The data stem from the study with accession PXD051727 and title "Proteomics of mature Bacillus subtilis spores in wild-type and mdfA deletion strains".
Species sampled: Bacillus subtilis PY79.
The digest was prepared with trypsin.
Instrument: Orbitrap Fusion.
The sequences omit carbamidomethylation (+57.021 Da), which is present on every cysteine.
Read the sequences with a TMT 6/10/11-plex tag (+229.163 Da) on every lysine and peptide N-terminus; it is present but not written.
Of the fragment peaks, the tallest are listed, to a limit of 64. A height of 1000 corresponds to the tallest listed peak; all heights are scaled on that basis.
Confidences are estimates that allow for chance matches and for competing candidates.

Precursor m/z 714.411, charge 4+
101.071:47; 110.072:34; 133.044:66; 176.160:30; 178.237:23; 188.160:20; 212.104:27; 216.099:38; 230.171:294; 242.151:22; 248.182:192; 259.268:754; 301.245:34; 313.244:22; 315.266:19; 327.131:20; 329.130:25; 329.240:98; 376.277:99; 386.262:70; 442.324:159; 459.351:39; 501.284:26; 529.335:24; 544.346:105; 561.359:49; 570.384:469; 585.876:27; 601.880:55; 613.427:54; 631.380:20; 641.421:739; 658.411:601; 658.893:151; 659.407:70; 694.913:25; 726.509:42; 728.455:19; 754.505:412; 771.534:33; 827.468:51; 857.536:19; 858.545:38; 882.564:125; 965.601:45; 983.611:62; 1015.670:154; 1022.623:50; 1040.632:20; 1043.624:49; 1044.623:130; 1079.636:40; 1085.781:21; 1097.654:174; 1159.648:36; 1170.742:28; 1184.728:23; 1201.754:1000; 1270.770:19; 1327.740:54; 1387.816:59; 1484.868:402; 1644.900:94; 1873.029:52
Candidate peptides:
#1 VLQALQTGGLCPAN[+0.9840]WKPGQK (almost certain)
Mods: deamidation on N14
Chemical formula: C120[13C]12H215N30[15N]3O34S
Explained intensity: 74%
Protein's organism: Bacillus subtilis
Neutral mass: 2853.615 Da
Assigned peaks: 101.07: imm. Q | 133.04: imm. C(cam) | 216.10: internal TGG | 230.17: cleaved tag | 242.15: internal LQ | 301.25: a1 | 329.13: internal CPA | 329.24: b1 | 376.28: y1 | 442.32: b2 | 544.35: internal WK | 561.36: y3 | 570.38: b3 | 613.43: a4 | 641.42: b4 | 658.41: y4 | 658.89: y7^2 | 726.51: a5 | 754.51: b5 | 827.47: internal PAN[+0.9840]WK | 882.56: b6 | 965.60: b7-18 | 983.61: b7 | 1015.67: y5 | 1022.62: b8-18 | 1040.63: b8 | 1079.64: b9-18 | 1097.65: b9 | 1184.73: y6-17 | 1201.75: y6 | 1387.82: y8 | 1484.87: y9 | 1644.90: y10